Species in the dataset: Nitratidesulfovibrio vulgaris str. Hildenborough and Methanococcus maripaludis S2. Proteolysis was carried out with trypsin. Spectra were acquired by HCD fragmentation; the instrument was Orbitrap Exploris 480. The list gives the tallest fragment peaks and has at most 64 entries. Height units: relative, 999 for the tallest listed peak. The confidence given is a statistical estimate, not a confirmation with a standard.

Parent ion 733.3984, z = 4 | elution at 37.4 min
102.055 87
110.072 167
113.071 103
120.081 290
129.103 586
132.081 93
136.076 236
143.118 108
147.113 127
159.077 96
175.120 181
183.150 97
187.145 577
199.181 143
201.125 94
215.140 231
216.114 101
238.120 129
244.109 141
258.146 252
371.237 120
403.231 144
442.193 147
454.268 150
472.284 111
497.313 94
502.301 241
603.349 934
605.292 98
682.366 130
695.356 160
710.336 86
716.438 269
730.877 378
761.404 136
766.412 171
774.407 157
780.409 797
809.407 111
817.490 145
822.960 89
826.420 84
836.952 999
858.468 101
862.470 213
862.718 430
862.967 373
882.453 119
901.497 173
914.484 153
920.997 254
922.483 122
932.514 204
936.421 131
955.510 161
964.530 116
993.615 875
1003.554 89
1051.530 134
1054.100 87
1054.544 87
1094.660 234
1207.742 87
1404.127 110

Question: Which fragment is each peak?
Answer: 175.120 (y(1) +R), 403.231 (y(3) +LD), 502.301 (y(4) +V), 603.349 (y(5) +T), 716.438 (y(6) +I), 817.490 (y(7) +T), 932.514 (y(8) +D), 1003.554 (y(9) +A), 901.497 (y(17)++), 695.356 (b(11)++), 730.877 (b(12)++ +A), 780.409 (b(13)++ +V), 836.952 (b(14)++ +L), 920.997 (b(16)++ +PA), 955.510 (b(17)-H2O++), 159.077 (internal AS), 187.145 (internal TI-CO), 201.125 (internal TV), 215.140 (internal TI), 442.193 (internal PASAD), 102.055 (imm(E)), 110.072 (imm(H)), 120.081 (imm(F)), 136.076 (imm(Y))

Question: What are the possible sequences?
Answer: LYRPFSVEHLM(+15.99)AVLPASADTITVLDR, probability 0.99

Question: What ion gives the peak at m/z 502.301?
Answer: m/z 502.301 is y(4): the last 4 residues (VLDR), charge 1+.

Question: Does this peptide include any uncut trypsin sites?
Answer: Count: 0.

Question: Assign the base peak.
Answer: The peak at m/z 836.952 belongs to b(14)++, i.e. the first 14 residues (LYRPFSVEHLMAVL), charge 2+.